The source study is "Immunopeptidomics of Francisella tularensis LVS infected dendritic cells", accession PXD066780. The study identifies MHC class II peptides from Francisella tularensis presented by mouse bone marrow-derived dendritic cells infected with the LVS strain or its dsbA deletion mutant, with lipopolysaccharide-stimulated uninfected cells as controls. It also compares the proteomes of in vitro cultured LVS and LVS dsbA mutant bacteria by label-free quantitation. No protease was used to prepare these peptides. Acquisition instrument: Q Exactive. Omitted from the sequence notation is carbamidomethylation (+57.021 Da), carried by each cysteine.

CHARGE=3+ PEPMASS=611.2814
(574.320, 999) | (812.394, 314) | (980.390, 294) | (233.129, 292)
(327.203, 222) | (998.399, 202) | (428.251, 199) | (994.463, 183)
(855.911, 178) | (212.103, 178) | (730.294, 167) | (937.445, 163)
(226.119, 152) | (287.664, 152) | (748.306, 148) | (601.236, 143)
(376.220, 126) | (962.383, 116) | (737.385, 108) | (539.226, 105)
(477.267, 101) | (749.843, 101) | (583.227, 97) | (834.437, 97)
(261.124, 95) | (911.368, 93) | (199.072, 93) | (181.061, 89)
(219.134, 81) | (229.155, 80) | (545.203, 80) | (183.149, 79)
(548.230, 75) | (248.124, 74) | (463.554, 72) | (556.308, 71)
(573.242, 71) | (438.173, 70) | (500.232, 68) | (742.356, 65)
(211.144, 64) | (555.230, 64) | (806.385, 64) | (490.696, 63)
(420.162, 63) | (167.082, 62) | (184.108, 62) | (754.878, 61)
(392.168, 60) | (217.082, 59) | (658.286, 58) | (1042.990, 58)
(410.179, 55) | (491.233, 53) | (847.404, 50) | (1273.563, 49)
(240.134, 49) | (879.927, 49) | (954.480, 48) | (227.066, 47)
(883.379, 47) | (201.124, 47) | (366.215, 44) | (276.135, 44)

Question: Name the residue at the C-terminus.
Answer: Q, that is, glutamine.

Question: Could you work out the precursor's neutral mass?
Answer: Multiplying (m/z − 1.00728) by 3 gives a neutral mass of 1830.822 Da.

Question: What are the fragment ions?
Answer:
233.129	int PY-CO
248.124	y2
261.124	int PY
287.664	y5++
327.203	int PTK
376.220	y3
410.179	a4
420.162	b4-H2O
428.251	int PTKT
438.173	b4
477.267	y4
490.696	b8-H2O++
539.226	b9-H2O++
548.230	b9++
556.308	y5-H2O
573.242	a5
574.320	y5
583.227	b5-H2O
601.236	b5
730.294	b6-H2O
737.385	y6
748.306	b6
834.437	y7
883.379	a7
911.368	b7
980.390	b8-H2O
998.399	b8

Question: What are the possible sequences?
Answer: EGNHYFYSPYPTKTQ 0.99

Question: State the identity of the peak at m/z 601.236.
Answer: The ion b5 accounts for m/z 601.236: the first 5 residues (EGNHY), charge 1+.

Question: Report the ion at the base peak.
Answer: m/z 574.320 is identified as y5, representing the last 5 residues (PTKTQ), charge 1+.

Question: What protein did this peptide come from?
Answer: Dolichyl-diphosphooligosaccharide--protein glycosyltransferase subunit 1 (Rpn1, Q91YQ5, Mus musculus), residues 158 to 172.